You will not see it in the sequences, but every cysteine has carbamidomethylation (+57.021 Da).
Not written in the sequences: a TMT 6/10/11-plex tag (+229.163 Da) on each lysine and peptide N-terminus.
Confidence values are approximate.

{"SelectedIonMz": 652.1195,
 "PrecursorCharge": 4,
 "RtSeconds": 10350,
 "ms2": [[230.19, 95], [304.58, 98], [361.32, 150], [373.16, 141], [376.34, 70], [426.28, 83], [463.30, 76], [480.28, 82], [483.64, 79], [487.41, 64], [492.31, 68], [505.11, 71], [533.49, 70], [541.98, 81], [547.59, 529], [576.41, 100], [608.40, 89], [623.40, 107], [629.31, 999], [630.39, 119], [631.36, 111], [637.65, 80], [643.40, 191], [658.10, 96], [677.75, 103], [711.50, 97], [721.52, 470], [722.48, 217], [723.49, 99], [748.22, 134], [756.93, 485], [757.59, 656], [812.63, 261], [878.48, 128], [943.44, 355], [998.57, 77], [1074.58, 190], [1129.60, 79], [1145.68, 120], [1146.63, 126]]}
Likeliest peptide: LHQLPFQPTPDELHFLSK - 99%
Mods: only the fixed ones
Calculated monoisotopic mass: 2604.4470 Da
Matched intensity: 58%
Cleavages seen: 10 of 17
Species: Homo sapiens
Measured neutral mass: 2604.449 Da
Order taken from the database: L1-H2, P5-F6, P8-T9, P10-E12, L13-F15
Fragment matches: 376.34 y(1), 463.30 y(2), 576.41 y(3), 487.41 y(6)²⁺, 658.10 y(9)²⁺, 756.93 y(11)²⁺, 505.11 y(11)³⁺, 943.44 y(14)²⁺, 629.31 y(14)³⁺, 480.28 b(2), 608.40 b(3), 304.58 b(3)²⁺, 721.52 b(4), 361.32 b(4)²⁺, 483.64 b(6)²⁺, 547.59 b(7)²⁺, 677.75 b(15)³⁺, 637.65 b(9)-H2O²⁺, 722.48 b(4) M+1

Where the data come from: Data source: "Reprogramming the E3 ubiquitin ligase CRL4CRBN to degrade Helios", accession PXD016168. This one is from Homo sapiens. Sample conditions: run type: fraction series; strain: Jurkat; material: cells; health: T-cell acute lymphoblastic leukemia cell line; time: 4 hours; tmt channels: vehicle (DMSO) x3, ALV1 1 µM, ALV2 1 µM; fraction: 10. The peptides come from proteins digested with trypsin. Instrument: Orbitrap Fusion Lumos, CID. Low-resolution MS/MS; allow 0.5 m/z on fragment masses.